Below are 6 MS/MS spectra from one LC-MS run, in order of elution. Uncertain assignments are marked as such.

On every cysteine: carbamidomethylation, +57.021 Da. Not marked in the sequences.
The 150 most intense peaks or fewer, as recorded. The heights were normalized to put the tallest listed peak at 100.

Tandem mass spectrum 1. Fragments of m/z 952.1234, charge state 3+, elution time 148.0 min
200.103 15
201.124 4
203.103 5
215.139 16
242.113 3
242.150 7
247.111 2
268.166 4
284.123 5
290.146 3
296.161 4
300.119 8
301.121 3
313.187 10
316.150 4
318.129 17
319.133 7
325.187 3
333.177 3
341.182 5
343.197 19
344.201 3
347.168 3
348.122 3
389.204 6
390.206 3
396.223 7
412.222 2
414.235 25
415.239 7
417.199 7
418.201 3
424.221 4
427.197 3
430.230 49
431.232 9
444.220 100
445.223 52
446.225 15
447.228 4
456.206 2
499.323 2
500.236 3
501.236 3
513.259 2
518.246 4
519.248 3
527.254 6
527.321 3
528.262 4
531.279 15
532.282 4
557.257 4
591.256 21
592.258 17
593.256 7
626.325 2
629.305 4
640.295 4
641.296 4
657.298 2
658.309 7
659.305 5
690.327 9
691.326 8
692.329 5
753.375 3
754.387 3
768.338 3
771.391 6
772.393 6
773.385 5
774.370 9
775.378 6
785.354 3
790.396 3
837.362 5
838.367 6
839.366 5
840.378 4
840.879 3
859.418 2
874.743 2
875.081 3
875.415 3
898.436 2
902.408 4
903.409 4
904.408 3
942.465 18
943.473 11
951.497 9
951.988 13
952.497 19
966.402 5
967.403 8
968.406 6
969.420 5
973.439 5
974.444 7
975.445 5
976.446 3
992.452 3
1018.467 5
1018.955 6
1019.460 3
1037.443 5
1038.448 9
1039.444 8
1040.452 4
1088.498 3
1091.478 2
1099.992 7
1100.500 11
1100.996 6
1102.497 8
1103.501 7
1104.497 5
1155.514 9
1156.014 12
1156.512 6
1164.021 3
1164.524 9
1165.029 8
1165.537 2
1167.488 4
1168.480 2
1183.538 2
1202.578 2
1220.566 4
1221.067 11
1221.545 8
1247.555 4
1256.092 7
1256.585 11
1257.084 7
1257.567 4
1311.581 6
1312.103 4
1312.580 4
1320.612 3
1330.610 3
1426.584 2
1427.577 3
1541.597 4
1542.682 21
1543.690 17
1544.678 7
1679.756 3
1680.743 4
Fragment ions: [(215.139, "b2"), (284.123, "PGE internal"), (313.187, "LQA internal"), (316.150, "y3-NH3"), (325.187, "b3-H2O"), (333.177, "y3"), (343.197, "b3"), (344.201, "b3 13C"), (396.223, "b4-H2O"), (412.222, "y4-H2O"), (414.235, "b4"), (415.239, "b4 13C"), (430.230, "y4"), (431.232, "y4 13C"), (499.323, "a5"), (513.259, "y5-H2O"), (527.321, "b5"), (531.279, "y5"), (532.282, "y5 13C"), (657.298, "y12-NH3^2"), (753.375, "b13-H2O^2"), (774.370, "y7"), (775.378, "y7 13C"), (942.465, "y9"), (943.473, "y9 13C"), (1018.467, "y18^2"), (1091.478, "y19-NH3^2"), (1099.992, "y19^2"), (1100.500, "y19^2 13C"), (1100.996, "y19^2 13C2"), (1102.497, "y10"), (1103.501, "y10 13C"), (1104.497, "y10 13C2"), (1155.514, "y20-NH3^2"), (1156.014, "y20-NH3^2 13C"), (1156.512, "y20-NH3^2 13C2"), (1164.021, "y20^2"), (1164.524, "y20^2 13C"), (1165.029, "y20^2 13C2"), (1165.537, "y20^2 13C3"), (1220.566, "y21^2"), (1221.067, "y21^2 13C"), (1247.555, "y22-NH3^2"), (1256.092, "y22^2"), (1256.585, "y22^2 13C"), (1257.084, "y22^2 13C2"), (1330.610, "y12"), (1542.682, "y14"), (1543.690, "y14 13C"), (1679.756, "y15")]
Hits:
  TLQAIQYVQEHPDEVCPAGWTPGEK isolated at M+1 (99%)
Modifications: only the fixed ones | Calculated mass: 2852.3439 Da | Matched intensity: 39%

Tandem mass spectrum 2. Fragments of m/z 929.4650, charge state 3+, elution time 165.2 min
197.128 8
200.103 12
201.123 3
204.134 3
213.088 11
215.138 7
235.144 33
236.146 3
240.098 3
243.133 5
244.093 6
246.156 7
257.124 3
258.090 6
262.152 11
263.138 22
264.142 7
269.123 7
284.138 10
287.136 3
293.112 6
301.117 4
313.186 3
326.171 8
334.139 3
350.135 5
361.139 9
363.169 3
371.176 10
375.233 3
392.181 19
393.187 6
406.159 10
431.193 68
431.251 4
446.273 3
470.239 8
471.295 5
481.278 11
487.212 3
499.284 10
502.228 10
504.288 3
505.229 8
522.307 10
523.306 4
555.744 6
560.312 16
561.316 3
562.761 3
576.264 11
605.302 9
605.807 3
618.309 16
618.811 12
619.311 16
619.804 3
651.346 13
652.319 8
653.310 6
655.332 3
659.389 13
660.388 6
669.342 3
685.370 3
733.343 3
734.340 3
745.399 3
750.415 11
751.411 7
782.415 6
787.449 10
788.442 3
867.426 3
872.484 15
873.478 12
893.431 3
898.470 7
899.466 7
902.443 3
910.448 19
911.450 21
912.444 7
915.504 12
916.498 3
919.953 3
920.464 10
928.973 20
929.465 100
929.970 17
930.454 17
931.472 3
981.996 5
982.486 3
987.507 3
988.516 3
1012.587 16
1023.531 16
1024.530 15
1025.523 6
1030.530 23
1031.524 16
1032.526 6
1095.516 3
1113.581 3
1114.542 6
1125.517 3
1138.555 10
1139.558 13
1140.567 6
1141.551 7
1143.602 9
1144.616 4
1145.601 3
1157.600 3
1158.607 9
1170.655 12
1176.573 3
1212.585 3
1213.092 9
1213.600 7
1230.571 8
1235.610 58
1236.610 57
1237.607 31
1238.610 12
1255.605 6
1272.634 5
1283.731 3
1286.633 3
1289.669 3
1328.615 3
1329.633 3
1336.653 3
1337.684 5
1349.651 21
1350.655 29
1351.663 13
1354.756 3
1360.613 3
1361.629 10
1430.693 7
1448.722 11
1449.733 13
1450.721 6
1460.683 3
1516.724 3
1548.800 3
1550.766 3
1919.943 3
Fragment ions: [(235.144, "a2"), (236.146, "a2 13C"), (246.156, "y2"), (263.138, "b2"), (264.142, "b2 13C"), (313.186, "SKP internal"), (326.171, "PDL internal"), (363.169, "M(ox)SK internal"), (371.176, "PCI internal"), (392.181, "b3"), (393.187, "b3 13C"), (470.239, "PCIV internal"), (522.307, "y4"), (523.306, "y4 13C"), (562.761, "b9^2"), (618.309, "y10^2"), (618.811, "y10^2 13C"), (619.311, "y10^2 13C2"), (651.346, "y5"), (750.415, "y6"), (867.426, "b7"), (902.443, "y15-NH3^2"), (910.448, "y7"), (911.450, "y7 13C"), (1023.531, "y8"), (1024.530, "y8 13C"), (1138.555, "y9"), (1139.558, "y9 13C"), (1140.567, "y9 13C2"), (1235.610, "y10"), (1236.610, "y10 13C"), (1237.607, "y10 13C2"), (1238.610, "y10 13C3"), (1336.653, "b11"), (1349.651, "y11"), (1350.655, "y11 13C"), (1351.663, "y11 13C2"), (1448.722, "y12"), (1449.733, "y12 13C")]
Hits:
  VYEIM(ox)SKPCIVVNPDLCVEYIAR isolated at M+2 (98%)
Modifications: oxidation on M5 | Calculated mass: 2783.3696 Da | Matched intensity: 39%

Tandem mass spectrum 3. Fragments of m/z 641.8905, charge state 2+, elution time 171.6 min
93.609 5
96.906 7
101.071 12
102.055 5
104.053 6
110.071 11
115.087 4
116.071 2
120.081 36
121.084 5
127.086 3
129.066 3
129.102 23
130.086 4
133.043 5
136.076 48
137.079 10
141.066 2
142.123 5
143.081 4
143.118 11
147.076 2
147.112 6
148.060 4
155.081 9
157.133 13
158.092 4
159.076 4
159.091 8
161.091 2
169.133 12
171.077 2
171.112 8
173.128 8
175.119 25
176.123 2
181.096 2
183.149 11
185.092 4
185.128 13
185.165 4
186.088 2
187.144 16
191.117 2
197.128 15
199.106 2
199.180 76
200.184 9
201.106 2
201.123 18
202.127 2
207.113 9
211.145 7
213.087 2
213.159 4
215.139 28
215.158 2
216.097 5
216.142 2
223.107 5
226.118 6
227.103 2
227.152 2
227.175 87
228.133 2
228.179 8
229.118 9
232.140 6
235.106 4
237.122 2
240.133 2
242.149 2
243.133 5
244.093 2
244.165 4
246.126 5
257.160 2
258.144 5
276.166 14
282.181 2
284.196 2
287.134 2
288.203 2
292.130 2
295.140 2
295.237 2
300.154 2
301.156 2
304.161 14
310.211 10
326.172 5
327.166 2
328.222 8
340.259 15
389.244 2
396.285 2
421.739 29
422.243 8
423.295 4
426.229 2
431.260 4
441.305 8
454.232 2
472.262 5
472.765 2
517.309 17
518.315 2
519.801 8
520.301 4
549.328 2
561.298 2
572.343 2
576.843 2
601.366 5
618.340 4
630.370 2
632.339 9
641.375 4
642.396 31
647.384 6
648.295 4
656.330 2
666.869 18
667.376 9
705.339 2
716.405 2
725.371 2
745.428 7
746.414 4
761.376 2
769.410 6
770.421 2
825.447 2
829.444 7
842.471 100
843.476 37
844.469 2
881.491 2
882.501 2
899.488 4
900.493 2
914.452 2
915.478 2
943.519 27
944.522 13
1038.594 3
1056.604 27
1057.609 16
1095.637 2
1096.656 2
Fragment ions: [(101.071, "imm. Q"), (158.092, "y1-NH3"), (171.112, "TP-CO internal"), (173.128, "LS-CO internal"), (175.119, "y1"), (176.123, "y1 13C"), (181.096, "TP-H2O internal"), (183.149, "PL-CO internal"), (187.144, "LT-CO internal"), (197.128, "LT-H2O internal"), (199.106, "TP internal"), (199.180, "a2"), (200.184, "a2 13C"), (201.123, "LS internal"), (202.127, "LS internal 13C"), (211.145, "PL internal"), (215.139, "LT internal"), (216.142, "LT internal 13C"), (227.175, "b2"), (228.179, "b2 13C"), (242.149, "QL internal"), (243.133, "LD(me) internal"), (310.211, "LLT-H2O internal"), (328.222, "LLT internal"), (340.259, "b3"), (421.739, "y7^2"), (422.243, "y7^2 13C"), (423.295, "b4-H2O"), (441.305, "b4"), (472.262, "y8^2"), (472.765, "y8^2 13C"), (519.801, "y9-H2O^2"), (520.301, "y9-H2O^2 13C"), (632.339, "y5"), (825.447, "y7-NH3"), (842.471, "y7"), (843.476, "y7 13C"), (943.519, "y8"), (944.522, "y8 13C"), (1038.594, "y9-H2O"), (1056.604, "y9"), (1057.609, "y9 13C")]
Hits:
  LLLTPLD(me)QLSR (15%)
  LLLTPLDQLSR(me) (10%)
Too few site-determining ions to place the modification firmly.

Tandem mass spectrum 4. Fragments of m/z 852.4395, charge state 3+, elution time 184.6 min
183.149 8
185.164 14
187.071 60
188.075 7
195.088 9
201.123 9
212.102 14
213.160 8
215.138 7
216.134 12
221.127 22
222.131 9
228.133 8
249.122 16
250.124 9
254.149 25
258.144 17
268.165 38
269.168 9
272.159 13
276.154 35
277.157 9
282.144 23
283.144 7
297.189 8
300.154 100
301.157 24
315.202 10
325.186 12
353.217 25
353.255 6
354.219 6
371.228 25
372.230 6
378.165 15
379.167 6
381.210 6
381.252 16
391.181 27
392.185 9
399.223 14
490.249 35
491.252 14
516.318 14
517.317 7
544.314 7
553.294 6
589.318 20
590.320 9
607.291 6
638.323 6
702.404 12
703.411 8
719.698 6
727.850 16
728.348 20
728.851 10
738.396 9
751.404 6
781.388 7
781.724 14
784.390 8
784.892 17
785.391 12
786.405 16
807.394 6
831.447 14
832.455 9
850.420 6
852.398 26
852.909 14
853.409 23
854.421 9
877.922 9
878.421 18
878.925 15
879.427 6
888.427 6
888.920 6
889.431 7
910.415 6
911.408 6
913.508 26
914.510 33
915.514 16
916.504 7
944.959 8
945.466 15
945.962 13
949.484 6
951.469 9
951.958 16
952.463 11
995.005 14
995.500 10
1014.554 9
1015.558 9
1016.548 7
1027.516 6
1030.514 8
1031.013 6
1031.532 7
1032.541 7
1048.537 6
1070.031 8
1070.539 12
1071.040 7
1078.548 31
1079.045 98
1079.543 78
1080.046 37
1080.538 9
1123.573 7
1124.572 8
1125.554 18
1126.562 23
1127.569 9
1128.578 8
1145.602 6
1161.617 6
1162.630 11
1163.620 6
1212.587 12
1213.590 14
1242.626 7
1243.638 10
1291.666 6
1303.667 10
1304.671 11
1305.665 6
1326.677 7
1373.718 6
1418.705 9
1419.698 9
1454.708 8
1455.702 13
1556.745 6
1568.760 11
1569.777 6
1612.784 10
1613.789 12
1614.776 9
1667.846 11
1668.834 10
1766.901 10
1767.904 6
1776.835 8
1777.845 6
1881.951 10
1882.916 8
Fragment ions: [(187.071, "b2"), (188.075, "b2 13C"), (258.144, "y2-H2O"), (268.165, "VPA internal"), (269.168, "VPA internal 13C"), (272.159, "a3"), (276.154, "y2"), (277.157, "y2 13C"), (282.144, "b3-H2O"), (283.144, "b3-H2O 13C"), (300.154, "b3"), (301.157, "b3 13C"), (371.228, "a4"), (372.230, "a4 13C"), (381.210, "b4-H2O"), (391.181, "y3"), (392.185, "y3 13C"), (399.223, "b4"), (490.249, "y4"), (491.252, "y4 13C"), (544.314, "PAVLY internal"), (589.318, "y5"), (590.320, "y5 13C"), (702.404, "y6"), (703.411, "y6 13C"), (831.447, "y7"), (832.455, "y7 13C"), (888.427, "y16^2"), (944.959, "y17^2"), (945.466, "y17^2 13C"), (945.962, "y17^2 13C2"), (1070.031, "y20-NH3^2"), (1070.539, "y20-NH3^2 13C"), (1071.040, "y20-NH3^2 13C2"), (1078.548, "y20^2"), (1079.045, "y20^2 13C"), (1079.543, "y20^2 13C2"), (1080.046, "y20^2 13C3"), (1145.602, "y10"), (1303.667, "y12"), (1304.671, "y12 13C"), (1305.665, "y12 13C2"), (1418.705, "y13"), (1419.698, "y13 13C"), (1612.784, "y15"), (1613.789, "y15 13C")]
Hits:
  EGLVPAVLYGHDGTNSLELVVDEK isolated at M+1 (98%)
Modifications: none | Calculated mass: 2553.2962 Da | Matched intensity: 46%

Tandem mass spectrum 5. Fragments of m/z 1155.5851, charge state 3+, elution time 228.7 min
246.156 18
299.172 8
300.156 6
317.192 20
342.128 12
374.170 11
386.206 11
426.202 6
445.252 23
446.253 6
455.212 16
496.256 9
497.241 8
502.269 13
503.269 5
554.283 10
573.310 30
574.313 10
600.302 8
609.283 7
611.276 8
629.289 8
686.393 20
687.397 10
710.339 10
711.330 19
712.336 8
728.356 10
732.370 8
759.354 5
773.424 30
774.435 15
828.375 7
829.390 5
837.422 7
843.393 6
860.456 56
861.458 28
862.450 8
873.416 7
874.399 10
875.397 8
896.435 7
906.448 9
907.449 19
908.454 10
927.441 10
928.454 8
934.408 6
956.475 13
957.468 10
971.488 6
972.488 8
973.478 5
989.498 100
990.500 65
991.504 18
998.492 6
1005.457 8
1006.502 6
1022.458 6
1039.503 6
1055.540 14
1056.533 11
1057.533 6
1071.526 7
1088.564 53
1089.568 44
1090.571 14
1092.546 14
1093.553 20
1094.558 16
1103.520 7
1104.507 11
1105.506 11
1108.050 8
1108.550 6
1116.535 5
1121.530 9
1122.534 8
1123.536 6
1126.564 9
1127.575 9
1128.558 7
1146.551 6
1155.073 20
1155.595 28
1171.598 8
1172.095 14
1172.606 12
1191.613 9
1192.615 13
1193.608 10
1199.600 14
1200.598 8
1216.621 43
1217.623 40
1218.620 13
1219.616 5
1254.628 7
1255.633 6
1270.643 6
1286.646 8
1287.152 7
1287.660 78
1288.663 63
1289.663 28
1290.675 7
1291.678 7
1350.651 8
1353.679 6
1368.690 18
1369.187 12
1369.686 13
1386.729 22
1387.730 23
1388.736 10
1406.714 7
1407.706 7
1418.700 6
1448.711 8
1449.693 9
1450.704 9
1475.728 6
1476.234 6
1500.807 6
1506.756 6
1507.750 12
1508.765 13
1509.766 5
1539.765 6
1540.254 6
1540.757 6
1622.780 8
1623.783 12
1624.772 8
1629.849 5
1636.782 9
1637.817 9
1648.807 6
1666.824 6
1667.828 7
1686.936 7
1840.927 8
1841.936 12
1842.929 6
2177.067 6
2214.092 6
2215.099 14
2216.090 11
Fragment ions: [(246.156, "y2"), (299.172, "VAQ internal"), (317.192, "y3"), (342.128, "EPD internal"), (374.170, "PFE internal"), (386.206, "b4"), (426.202, "b5-NH3"), (445.252, "y4"), (446.253, "y4 13C"), (455.212, "PDEL internal"), (496.256, "b6-H2O"), (554.283, "PDELV internal"), (573.310, "y5"), (574.313, "y5 13C"), (600.302, "y11-NH3^2"), (611.276, "b7-H2O"), (629.289, "b7"), (686.393, "y6"), (687.397, "y6 13C"), (710.339, "b8-H2O"), (711.330, "b8-NH3"), (712.336, "b8-NH3 13C"), (728.356, "b8"), (773.424, "y7"), (860.456, "y8"), (861.458, "y8 13C"), (873.416, "b9-H2O"), (874.399, "b9-NH3"), (875.397, "b9-NH3 13C"), (971.488, "y9-H2O"), (972.488, "y9-H2O 13C"), (989.498, "y9"), (990.500, "y9 13C"), (991.504, "y9 13C2"), (1022.458, "b10"), (1088.564, "y10"), (1089.568, "y10 13C"), (1090.571, "y10 13C2"), (1103.520, "b11-H2O"), (1104.507, "b11-NH3"), (1105.506, "b11-NH3 13C"), (1121.530, "b11"), (1122.534, "b11 13C"), (1123.536, "b11 13C2"), (1171.598, "y21^2"), (1172.095, "y21^2 13C"), (1172.606, "y21^2 13C2"), (1199.600, "y11-NH3"), (1200.598, "y11-NH3 13C"), (1216.621, "y11"), (1217.623, "y11 13C"), (1218.620, "y11 13C2"), (1219.616, "y11 13C3"), (1270.643, "y12-NH3"), (1286.646, "y23^2"), (1287.152, "y23^2 13C"), (1287.660, "y12"), (1288.663, "y12 13C"), (1289.663, "y12 13C2"), (1290.675, "y12 13C3"), (1386.729, "y13"), (1387.730, "y13 13C"), (1388.736, "y13 13C2"), (1475.728, "b14-H2O"), (1622.780, "b15"), (1623.783, "b15 13C"), (1637.817, "y30-H2O^2"), (1840.927, "y17"), (1841.936, "y17 13C"), (1842.929, "y17 13C2"), (2214.092, "y20"), (2215.099, "y20 13C"), (2216.090, "y20 13C2")]
Hits:
  GLNTGADVYMVKPFEPDELVAQVESSLQQAAR isolated at M+2 (99%)
Modifications: none | Calculated mass: 3461.7137 Da | Matched intensity: 65%

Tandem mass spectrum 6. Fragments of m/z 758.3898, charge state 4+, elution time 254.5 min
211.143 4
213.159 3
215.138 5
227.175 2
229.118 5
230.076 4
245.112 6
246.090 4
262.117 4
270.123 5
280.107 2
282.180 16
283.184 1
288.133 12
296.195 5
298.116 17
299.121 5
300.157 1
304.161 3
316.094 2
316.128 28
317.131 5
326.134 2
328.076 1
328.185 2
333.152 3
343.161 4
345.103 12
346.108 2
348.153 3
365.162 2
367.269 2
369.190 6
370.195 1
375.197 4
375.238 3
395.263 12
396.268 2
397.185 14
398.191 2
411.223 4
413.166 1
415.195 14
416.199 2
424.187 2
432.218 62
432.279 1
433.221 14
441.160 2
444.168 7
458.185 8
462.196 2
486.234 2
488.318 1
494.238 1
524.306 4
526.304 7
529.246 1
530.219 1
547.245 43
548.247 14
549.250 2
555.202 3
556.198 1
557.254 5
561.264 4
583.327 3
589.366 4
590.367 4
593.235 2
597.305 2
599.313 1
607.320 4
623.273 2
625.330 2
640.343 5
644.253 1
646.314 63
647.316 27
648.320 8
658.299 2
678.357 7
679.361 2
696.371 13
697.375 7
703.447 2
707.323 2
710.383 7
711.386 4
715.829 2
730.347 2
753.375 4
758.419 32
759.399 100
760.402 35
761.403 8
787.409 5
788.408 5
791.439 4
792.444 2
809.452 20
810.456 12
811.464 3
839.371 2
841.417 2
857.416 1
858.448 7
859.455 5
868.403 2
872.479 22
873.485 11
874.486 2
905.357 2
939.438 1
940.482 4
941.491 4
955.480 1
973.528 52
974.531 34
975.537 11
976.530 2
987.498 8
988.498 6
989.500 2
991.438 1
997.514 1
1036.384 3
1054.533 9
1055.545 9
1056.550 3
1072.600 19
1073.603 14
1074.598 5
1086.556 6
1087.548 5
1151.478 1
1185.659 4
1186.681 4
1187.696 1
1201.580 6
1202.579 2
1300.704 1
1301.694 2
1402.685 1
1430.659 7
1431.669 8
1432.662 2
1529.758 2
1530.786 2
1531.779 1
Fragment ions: [(211.143, "PI internal"), (213.159, "LV internal"), (215.138, "TI internal"), (227.175, "IL internal"), (229.118, "EV internal"), (230.076, "DN internal"), (246.090, "MGG internal"), (262.117, "GGF internal"), (282.180, "PIA internal"), (283.184, "PIA internal 13C"), (288.133, "a2"), (298.116, "b2-H2O"), (299.121, "b2-H2O 13C"), (300.157, "AEV internal"), (304.161, "y2"), (316.128, "b2"), (317.131, "b2 13C"), (328.185, "DLV internal"), (333.152, "GGFA internal"), (343.161, "NDL internal"), (345.103, "DND internal"), (346.108, "DND internal 13C"), (348.153, "FAE internal"), (375.197, "y3"), (395.263, "PIAL internal"), (396.268, "PIAL internal 13C"), (397.185, "b3-H2O"), (398.191, "b3-H2O 13C"), (415.195, "b3"), (416.199, "b3 13C"), (432.218, "y4"), (433.221, "y4 13C"), (444.168, "VDND internal"), (458.185, "EVDN internal"), (494.238, "b4-H2O"), (526.304, "PIALM internal"), (530.219, "y5-NH3"), (547.245, "y5"), (548.247, "y5 13C"), (549.250, "y5 13C2"), (583.327, "PIALMG internal"), (607.320, "b5-H2O"), (625.330, "b5"), (646.314, "y6"), (647.316, "y6 13C"), (648.320, "y6 13C2"), (678.357, "b6-H2O"), (679.361, "b6-H2O 13C"), (696.371, "b6"), (697.375, "b6 13C"), (791.439, "b7-H2O"), (792.444, "b7-H2O 13C"), (809.452, "b7"), (810.456, "b7 13C"), (811.464, "b7 13C2"), (872.479, "y8"), (873.485, "y8 13C"), (874.486, "y8 13C2"), (973.528, "y9"), (974.531, "y9 13C"), (975.537, "y9 13C2"), (997.514, "b9"), (1054.533, "b10"), (1055.545, "b10 13C"), (1056.550, "b10 13C2"), (1072.600, "y10"), (1073.603, "y10 13C"), (1074.598, "y10 13C2"), (1300.704, "y12")]
Hits:
  EWVPIALMGGFAEVDNDLVTILVN(deam)GAER isolated at M+1 (90%)
Modifications: deamidation on N24 | Calculated mass: 3028.5216 Da | Matched intensity: 64%

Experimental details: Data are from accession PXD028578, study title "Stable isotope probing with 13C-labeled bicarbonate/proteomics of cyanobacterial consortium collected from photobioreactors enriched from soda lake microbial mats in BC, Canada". Sample conditions: organism: cyanobacterial consortium (Candidatus Phormidium alkaliphilum with heterotrophic bacteria); material: cell pellet; treatment: 13C-bicarbonate (2% 13C); setting: stirred photobioreactor, 16:8 h light:dark. Peptides were produced with trypsin as the protease. Instrument used: Q Exactive. Fragmentation used: HCD.